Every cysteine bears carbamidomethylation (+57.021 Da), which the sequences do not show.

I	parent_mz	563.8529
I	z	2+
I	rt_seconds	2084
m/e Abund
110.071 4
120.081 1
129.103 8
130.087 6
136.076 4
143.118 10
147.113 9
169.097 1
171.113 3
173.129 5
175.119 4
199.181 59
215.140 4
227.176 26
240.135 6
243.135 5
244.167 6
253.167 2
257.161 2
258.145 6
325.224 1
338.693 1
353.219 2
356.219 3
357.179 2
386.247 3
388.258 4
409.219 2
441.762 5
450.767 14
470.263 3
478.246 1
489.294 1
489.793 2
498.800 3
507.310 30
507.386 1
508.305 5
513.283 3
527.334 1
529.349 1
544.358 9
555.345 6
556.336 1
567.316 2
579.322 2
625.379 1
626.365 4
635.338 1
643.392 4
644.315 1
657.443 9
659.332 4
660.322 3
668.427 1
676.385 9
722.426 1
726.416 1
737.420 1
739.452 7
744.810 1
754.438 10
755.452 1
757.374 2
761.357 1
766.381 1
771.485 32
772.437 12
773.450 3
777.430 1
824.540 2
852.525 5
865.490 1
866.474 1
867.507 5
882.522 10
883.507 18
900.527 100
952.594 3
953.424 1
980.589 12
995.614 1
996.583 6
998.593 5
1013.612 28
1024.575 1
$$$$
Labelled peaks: 129.10 is y1-H2O; 130.09 is y1-NH3; 147.11 is y1; 199.18 is a2; 215.14 is int LE-CO; 227.18 is b2; 243.14 is int LE; 257.16 is y2-H2O; 258.15 is y2-NH3; 356.22 is b3; 357.18 is int LEN; 386.25 is y6++; 388.26 is y3; 441.76 is y7-H2O++; 450.77 is y7++; 470.26 is b4; 498.80 is y8-NH3++; 507.31 is y8++; 513.28 is int ENLR; 527.33 is y4-NH3; 544.36 is y4; 657.44 is y5; 722.43 is b6-NH3; 739.45 is b6; 771.49 is y6; 824.54 is a7; 852.53 is b7; 882.52 is y7-H2O; 883.51 is y7-NH3; 900.53 is y7; 952.59 is a8; 980.59 is b8; 996.58 is y8-NH3; 1013.61 is y8
Peptide candidates:
1. ILENLRLQK [almost certain]
Chemical formula: C50H91N15O14; Theoretical neutral mass: 1125.6870 Da; Mass error: +3.8 ppm; Matched intensity: 74%; Stretches of unproven order: none

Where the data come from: The sample was obtained from Homo sapiens. The proteins were cleaved with trypsin. Fragmentation was carried out by HCD.